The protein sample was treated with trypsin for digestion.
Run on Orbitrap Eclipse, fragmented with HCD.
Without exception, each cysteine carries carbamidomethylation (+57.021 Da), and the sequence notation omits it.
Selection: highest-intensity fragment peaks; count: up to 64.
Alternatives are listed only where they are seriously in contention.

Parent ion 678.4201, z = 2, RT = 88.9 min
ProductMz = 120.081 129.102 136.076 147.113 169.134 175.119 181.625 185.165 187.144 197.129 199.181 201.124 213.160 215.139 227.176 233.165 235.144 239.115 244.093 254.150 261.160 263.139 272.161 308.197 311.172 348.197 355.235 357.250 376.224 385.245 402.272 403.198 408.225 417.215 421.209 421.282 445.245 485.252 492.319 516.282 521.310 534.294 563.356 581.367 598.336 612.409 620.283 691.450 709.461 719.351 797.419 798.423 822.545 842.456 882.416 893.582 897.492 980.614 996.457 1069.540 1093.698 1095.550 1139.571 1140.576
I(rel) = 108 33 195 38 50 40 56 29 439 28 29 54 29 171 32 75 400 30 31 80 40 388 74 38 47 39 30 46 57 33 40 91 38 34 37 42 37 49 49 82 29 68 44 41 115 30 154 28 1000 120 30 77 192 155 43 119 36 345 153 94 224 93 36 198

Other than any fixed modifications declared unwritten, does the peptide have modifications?
Modifications to report: none.

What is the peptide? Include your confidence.
1. YVISAIPPILAAK [near certain]

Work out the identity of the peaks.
[(129.102, "y1-18"), (136.076, "Y immonium"), (147.113, "y1"), (185.165, "VI-28 internal"), (199.181, "IL-28 internal"), (201.124, "y2-17"), (213.160, "VI internal"), (227.176, "IL internal"), (235.144, "a2"), (263.139, "b2"), (272.161, "y3-17"), (308.197, "IPP internal"), (355.235, "y7^2+"), (376.224, "b3"), (385.245, "y4-17"), (402.272, "y4"), (421.282, "IPPI internal"), (445.245, "b4-18"), (492.319, "PPILA internal"), (516.282, "b5-18"), (534.294, "b5"), (563.356, "PPILAA internal"), (612.409, "y6"), (709.461, "y7"), (822.545, "y8"), (893.582, "y9"), (980.614, "y10"), (1093.698, "y11")]
Looks chimeric with: THFVLPFPVNYVGECVR (3+, m/z 678.68): y1 175.119, b2 239.115, b4 485.252, b5 598.336, y5 620.283, y6 719.351, b7 842.456, y7 882.416, y8 996.457